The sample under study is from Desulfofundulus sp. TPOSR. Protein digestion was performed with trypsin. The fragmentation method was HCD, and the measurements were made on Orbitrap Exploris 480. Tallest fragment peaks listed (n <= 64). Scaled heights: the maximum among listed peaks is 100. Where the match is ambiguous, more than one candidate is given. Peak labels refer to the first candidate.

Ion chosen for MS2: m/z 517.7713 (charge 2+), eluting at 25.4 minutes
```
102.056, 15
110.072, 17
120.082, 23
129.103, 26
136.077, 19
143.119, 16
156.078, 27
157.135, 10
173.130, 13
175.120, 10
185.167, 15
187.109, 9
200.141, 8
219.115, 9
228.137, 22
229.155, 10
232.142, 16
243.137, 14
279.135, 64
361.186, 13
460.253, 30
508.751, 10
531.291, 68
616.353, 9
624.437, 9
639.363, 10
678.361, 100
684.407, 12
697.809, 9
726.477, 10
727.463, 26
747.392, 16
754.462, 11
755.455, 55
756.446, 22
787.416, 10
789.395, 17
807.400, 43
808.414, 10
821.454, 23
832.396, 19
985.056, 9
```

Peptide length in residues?
Length: 10 residues.

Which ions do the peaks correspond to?
mz,ion
102.06,imm E
120.08,imm F
175.12,y1
200.14,a3
228.14,b3
232.14,y2
361.19,y3
460.25,y4
531.29,y5
678.36,y6
789.40,y7-H2O
807.40,y7

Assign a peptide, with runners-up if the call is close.
GGLEFAVEGR 0.99